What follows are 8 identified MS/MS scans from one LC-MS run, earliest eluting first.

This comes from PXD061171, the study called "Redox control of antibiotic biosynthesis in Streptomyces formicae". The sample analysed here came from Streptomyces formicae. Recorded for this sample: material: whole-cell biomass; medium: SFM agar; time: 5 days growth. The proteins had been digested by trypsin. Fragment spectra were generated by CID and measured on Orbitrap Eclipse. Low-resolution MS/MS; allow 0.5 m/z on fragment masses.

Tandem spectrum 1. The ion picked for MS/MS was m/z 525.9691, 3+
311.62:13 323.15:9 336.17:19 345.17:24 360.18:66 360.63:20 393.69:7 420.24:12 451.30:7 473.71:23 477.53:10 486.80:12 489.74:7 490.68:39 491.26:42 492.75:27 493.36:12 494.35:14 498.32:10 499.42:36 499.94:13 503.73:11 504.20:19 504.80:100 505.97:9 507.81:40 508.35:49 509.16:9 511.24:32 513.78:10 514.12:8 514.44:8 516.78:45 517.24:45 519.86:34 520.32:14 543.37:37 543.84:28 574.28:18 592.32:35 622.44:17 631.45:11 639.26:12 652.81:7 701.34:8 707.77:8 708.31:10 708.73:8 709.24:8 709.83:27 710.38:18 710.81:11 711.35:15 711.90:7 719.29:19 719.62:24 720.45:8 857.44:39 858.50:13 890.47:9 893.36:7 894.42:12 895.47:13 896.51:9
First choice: [+304.2071]-GETPPAPPPRPR 99%
From protein: Phage shock protein PspC N-terminal domain-containing protein (KY5_4880c, A0A291QEA2); Measured neutral mass: 1574.885 Da; Residues whose order the peaks leave open: G1-E2, P8-R10
Assignments:
  360.18 y6(2+)
  517.24 b8-H2O(2+)
  491.26 b2
  857.44 b6
  543.37 y10(2+)
  592.32 b3
  519.86 precursor-H2O(3+)
  492.75 y9(2+)
  574.28 b3-H2O
  622.44 y5
  858.50 b6 M+1
  701.34 b11(2+)
  393.69 b5(2+)
  652.81 b10(2+)

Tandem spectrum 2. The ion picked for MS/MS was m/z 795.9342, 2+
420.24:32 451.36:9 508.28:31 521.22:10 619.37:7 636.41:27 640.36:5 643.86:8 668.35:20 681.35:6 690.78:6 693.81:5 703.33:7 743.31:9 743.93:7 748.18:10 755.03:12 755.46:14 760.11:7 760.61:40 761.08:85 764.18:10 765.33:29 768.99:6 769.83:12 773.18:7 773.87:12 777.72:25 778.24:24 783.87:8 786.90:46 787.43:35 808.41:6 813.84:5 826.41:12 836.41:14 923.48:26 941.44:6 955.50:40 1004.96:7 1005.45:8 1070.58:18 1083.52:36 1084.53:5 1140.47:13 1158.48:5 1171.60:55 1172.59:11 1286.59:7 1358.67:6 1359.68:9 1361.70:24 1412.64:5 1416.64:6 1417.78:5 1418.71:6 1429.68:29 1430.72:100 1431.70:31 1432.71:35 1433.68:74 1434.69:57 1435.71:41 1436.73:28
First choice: [+304.2071]-DTFSAEQGK[+304.2071] 99%
Measured neutral mass: 1589.854 Da; Residues whose order the peaks leave open: none
Assignments:
  1171.60 y8
  786.90 precursor-H2O(2+)
  955.50 b6
  1083.52 b7
  420.24 b1
  508.28 y2
  765.33 y4
  636.41 y3
  923.48 y6
  668.35 b3
  1070.58 y7
  755.46 b4
  836.41 y5
  1140.47 b8
  826.41 b5
  1172.59 y8 M+1
  521.22 b2
  451.36 y1
  619.37 y3-NH3
  808.41 b5-H2O
  1084.53 b7 M+1
  640.36 a3

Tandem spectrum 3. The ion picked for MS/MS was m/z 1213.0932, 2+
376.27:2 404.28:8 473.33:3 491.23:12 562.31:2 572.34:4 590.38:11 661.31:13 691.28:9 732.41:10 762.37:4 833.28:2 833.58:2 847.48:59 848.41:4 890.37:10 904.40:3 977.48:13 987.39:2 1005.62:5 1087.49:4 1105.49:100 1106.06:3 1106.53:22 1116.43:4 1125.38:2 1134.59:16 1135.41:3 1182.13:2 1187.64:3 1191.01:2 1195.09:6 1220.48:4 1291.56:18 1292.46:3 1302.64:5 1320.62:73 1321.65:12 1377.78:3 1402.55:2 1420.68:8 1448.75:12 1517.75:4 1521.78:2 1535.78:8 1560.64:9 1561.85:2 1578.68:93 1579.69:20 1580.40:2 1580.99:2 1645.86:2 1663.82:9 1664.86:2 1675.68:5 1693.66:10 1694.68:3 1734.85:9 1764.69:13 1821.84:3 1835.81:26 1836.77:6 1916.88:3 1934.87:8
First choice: [+304.2071]-VSVAADGTEADGASGAASLSGDGR 99%
From protein: Protein TolB (KY5_5698, A0A291QGS9); Measured neutral mass: 2424.172 Da; Residues whose order the peaks leave open: V1-S2, L19-R24
Assignments:
  1105.49 y13
  1578.68 y18
  1320.62 b11
  847.48 b6
  1835.81 y21
  1579.69 y18 M+1
  1291.56 y15
  1134.59 b9
  1764.69 y20
  977.48 y11
  661.31 b4
  1448.75 b13
  491.23 y5 or b2
  1321.65 b11 M+1
  590.38 b3
  732.41 b5
  1693.66 y19
  890.37 y10
  1560.64 y18-H2O
  1663.82 b16
  1734.85 b17
  691.28 y7
  404.28 b1 or y4
  1420.68 y16
  1934.87 y22
  1535.78 b14
  1836.77 y21 M+1
  1302.64 b11-H2O
  1005.62 b8
  1675.68 y19-H2O
  1087.49 y13-H2O
  1517.75 b14-H2O
  848.41 b6 M+1
  762.37 y8
  1220.48 y14
  572.34 b3-H2O
  1116.43 b9-H2O
  1694.68 y19 M+1
  1821.84 b18
  1377.78 b12
  1292.46 y15 M+1
  1187.64 b10-H2O
  904.40 b7
  473.33 b2-H2O
  1135.41 b9 M+1
  562.31 a3
  1664.86 b16 M+1
  376.27 a1
  833.58 y9
  1402.55 y16-H2O
  987.39 b8-H2O
  1645.86 b16-H2O

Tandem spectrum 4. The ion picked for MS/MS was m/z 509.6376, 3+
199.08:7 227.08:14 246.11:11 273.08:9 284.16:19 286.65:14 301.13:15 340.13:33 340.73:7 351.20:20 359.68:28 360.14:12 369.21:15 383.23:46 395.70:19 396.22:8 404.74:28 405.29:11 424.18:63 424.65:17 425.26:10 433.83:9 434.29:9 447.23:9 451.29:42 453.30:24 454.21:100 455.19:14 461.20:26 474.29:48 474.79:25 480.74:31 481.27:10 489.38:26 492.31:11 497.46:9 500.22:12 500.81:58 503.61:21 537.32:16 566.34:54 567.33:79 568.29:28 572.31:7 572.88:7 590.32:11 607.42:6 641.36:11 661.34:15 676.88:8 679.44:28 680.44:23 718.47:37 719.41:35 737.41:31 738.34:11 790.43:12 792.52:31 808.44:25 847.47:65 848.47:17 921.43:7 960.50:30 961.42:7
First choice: [+304.2071]-ALTEAGLIAHAR 99%
From protein: Acetoacetyl-CoA synthetase / Long-chain-fatty-acid--CoA ligase (KY5_7671, A0A291QLW5); Measured neutral mass: 1525.891 Da; Residues whose order the peaks leave open: A1-L2
Assignments:
  454.21 y4
  567.33 y5
  847.47 b6
  424.18 b6(2+)
  383.23 y3
  737.41 y7
  480.74 b7(2+)
  960.50 b7
  404.74 y8(2+)
  568.29 y5 M+1
  489.38 b2
  808.44 y8
  503.61 precursor-H2O(3+)
  284.16 y5(2+)
  848.47 b6 M+1
  537.32 b8(2+)
  369.21 y7(2+)
  455.19 y4 M+1
  790.43 b5
  590.32 b3
  738.34 y7 M+1
  246.11 y2
  641.36 b10(2+)
  676.88 b11(2+)
  340.73 y6(2+)
  572.88 b9(2+)
  961.42 b7 M+1
  572.31 b3-H2O

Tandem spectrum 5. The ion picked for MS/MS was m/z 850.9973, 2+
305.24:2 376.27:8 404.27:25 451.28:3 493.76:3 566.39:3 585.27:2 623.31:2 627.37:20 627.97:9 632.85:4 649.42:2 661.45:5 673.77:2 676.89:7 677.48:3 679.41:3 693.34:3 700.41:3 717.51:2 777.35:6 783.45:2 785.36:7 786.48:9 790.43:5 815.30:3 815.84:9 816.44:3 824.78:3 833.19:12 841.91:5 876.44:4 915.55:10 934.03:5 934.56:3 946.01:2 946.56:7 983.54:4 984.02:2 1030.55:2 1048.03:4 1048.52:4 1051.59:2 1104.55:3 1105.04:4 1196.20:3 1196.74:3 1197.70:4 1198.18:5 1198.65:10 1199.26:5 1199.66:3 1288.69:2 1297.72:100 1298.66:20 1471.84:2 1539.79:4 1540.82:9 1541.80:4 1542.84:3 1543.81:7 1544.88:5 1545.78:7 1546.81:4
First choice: [+304.2071]-VPGLDEALAASVVR 90%
From protein: MoxR-like ATPase (KY5_0457, A0A291Q1V2); Measured neutral mass: 1699.980 Da; Residues whose order the peaks leave open: P2-L4, D5-R14
Assignments:
  1297.72 y13
  404.27 b1
  1298.66 y13 M+1
  915.55 b6 or y9
  786.48 b5 or y8
  376.27 a1
  1030.55 y10
  649.42 y13(2+)
  585.27 y6-NH3

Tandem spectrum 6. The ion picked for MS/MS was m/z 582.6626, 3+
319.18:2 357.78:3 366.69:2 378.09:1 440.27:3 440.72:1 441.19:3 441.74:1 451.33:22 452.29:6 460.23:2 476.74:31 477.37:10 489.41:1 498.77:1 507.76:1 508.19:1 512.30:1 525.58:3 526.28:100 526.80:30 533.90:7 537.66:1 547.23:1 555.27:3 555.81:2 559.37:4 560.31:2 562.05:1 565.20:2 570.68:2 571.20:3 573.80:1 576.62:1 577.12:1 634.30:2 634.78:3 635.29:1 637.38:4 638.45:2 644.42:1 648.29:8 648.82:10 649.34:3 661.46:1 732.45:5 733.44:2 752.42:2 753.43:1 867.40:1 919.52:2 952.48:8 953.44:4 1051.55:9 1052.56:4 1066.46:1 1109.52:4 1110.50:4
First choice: [+304.2071]-ALATAFDDWK[+304.2071] 90%
From protein: Lipoprotein (KY5_3470c, A0A291QAA1); Measured neutral mass: 1744.966 Da; Residues whose order the peaks leave open: A1-A5
Assignments:
  451.33 y1
  648.82 b9(2+)
  452.29 y1 M+1
  732.45 b5
  637.38 y2
  1109.52 b8
  440.27 b6(2+)
  357.78 b5-H2O(2+)
  555.27 b8(2+)
  366.69 b5(2+)
  733.44 b5 M+1
  752.42 y3
  638.45 y2 M+1
  753.43 y3 M+1

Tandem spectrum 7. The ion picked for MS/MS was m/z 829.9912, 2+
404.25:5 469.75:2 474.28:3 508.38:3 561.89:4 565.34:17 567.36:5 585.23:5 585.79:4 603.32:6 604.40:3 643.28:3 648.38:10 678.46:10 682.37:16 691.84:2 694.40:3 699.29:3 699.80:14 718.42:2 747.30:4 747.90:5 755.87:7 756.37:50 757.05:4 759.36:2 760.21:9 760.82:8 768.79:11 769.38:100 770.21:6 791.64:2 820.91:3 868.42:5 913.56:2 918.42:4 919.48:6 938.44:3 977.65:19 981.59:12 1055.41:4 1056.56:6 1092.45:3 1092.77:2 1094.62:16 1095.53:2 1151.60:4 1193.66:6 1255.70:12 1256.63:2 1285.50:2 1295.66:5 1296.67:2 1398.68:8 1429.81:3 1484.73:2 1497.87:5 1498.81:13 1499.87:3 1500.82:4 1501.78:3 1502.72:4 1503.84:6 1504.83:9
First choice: [+304.2071]-VYDWLLGGK[+304.2071] 99%
From protein: SAM-dependent methyltransferase (KY5_0678, A0A291Q2J1); Measured neutral mass: 1657.968 Da; Residues whose order the peaks leave open: G8-K9
Assignments:
  977.65 y6
  565.34 y3
  1094.62 b6
  682.37 b3
  981.59 b5
  1255.70 y8
  678.46 y4
  868.42 b4
  404.25 b1
  567.36 b2
  1151.60 b7
  508.38 y2
  1095.53 b6 M+1
  1092.77 y7
  1256.63 y8 M+1

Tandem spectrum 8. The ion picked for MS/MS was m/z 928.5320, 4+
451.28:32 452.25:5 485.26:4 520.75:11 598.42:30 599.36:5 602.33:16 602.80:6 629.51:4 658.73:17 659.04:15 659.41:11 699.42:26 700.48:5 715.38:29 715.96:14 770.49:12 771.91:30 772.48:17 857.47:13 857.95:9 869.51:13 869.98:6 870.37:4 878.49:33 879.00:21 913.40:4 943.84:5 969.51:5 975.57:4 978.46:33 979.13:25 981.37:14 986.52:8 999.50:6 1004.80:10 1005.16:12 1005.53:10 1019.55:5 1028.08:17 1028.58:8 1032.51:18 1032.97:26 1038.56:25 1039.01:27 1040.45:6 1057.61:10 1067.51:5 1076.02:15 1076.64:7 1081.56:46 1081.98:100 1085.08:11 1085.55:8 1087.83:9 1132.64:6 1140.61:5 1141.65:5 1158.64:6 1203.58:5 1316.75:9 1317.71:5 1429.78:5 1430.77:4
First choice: [+304.2071]-STFTEVAYLLINGELPK[+304.2071]VDELATFK[+304.2071] 99%
From protein: Citrate synthase (KY5_2891c, A0A291Q874); Measured neutral mass: 3710.099 Da; Residues whose order the peaks leave open: S1-V6, E14-L15, P16-L21
Assignments:
  878.49 y10(2+)
  978.46 b15(2+)
  451.28 y1
  598.42 y2
  699.42 y3
  1028.08 y13(2+)
  659.04 b9(2+)
  857.47 b13(2+)
  770.49 y4
  1085.08 y14(2+)
  1316.75 b9
  1040.45 b7
  999.50 y12(2+)
  1132.64 y15-H2O(2+)
  1429.78 b10
  599.36 y2 M+1
  452.25 y1 M+1
  969.51 b6
  700.48 y3 M+1
  1203.58 b8
  1317.71 b9 M+1
  1430.77 b10 M+1